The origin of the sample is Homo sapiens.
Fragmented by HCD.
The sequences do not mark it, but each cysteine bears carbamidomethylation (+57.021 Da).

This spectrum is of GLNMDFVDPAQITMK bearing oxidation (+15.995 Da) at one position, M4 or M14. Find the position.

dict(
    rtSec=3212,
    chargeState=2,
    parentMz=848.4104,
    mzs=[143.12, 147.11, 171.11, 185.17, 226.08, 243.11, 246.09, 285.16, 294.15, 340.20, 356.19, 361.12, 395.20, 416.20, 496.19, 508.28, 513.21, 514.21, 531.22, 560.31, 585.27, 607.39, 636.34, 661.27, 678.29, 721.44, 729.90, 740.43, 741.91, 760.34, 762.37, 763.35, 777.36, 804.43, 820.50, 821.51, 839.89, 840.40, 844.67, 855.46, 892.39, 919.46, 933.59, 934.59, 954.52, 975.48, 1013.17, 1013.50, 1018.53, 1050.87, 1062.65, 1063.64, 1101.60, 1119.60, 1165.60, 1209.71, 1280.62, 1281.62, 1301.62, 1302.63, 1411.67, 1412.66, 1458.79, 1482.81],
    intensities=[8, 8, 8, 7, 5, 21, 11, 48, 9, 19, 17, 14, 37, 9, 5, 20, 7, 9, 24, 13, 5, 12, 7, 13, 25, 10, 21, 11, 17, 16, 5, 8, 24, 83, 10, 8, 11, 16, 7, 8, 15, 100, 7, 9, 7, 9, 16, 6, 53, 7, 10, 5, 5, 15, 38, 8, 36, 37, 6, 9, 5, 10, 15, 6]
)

When tested against y7 at 804.43, y8 at 919.46 and y9 at 1018.53, the placement at M14 holds and the placement at M4 does not. M14 carries the modification: GLNMDFVDPAQITM(ox)K.

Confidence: 99%
Explained peaks:
143.12 → a2
147.11 → y1
171.11 → b2
246.09 → internal NM
285.16 → b3
294.15 → y2
361.12 → internal NMD
395.20 → y3
416.20 → b4
508.28 → y4
513.21 → b5-H2O
531.22 → b5
636.34 → y5
661.27 → b6-NH3
678.29 → b6
740.43 → y7-CH4SO
760.34 → b7-NH3
763.35 → y13^2
777.36 → b7
804.43 → y7
839.89 → prec-NH3^2
855.46 → y8-CH4SO
892.39 → b8
919.46 → y8
954.52 → y9-CH4SO
1018.53 → y9
1101.60 → y10-CH4SO
1165.60 → y10
1280.62 → y11
1281.62 → y11 iso1
1301.62 → b12
1302.63 → b12 iso1
1411.67 → y12
Looks chimeric with: VLSGEFQIVNPHLLK, charge 2, m/z 847.49; its peaks: y5 607.39, y6 721.44, y7 820.50, y8 933.59